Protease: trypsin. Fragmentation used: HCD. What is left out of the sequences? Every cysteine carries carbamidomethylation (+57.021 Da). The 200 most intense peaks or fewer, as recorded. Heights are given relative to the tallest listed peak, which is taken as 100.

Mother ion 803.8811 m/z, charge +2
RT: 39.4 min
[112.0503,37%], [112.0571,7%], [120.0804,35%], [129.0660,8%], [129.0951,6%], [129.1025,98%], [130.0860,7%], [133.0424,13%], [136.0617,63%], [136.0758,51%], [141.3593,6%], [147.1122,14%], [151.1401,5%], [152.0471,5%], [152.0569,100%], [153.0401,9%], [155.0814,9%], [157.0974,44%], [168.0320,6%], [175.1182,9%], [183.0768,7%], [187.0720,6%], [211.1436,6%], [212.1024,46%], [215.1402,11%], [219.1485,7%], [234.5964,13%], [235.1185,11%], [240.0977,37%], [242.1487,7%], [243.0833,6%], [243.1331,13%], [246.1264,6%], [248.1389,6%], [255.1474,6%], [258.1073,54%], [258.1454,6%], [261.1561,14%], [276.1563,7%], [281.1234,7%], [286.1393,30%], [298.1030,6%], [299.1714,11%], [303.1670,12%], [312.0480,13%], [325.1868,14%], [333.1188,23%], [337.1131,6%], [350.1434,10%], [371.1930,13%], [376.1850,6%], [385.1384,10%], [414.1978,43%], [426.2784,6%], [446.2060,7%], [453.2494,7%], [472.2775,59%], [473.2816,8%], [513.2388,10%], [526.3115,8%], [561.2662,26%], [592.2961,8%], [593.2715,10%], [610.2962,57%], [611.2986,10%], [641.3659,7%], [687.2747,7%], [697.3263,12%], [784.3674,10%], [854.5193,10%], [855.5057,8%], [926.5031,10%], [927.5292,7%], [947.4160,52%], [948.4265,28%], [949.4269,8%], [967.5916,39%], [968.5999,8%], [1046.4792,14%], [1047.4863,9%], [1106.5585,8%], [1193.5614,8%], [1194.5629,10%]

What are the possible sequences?
(+43.01)-IEQFVYSSPHDNK [99%]

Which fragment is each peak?
147.1122	y1
261.1561	y2
376.1850	y3
513.2388	y4
610.2962	y5
697.3263	y6
784.3674	y7
947.4160	y8
1046.4792	y9
1193.5614	y10
157.0974	b1
286.1393	b2
414.1978	b3
561.2662	b4
130.0860	y1-17
593.2715	y5-17
129.1025	a1
258.1454	a2
350.1434	internal-PHD
120.0804	imm F
136.0758	imm Y
611.2986	y5 isotope
948.4265	y8 isotope
949.4269	y8 2nd isotope
1047.4863	y9 isotope
1194.5629	y10 isotope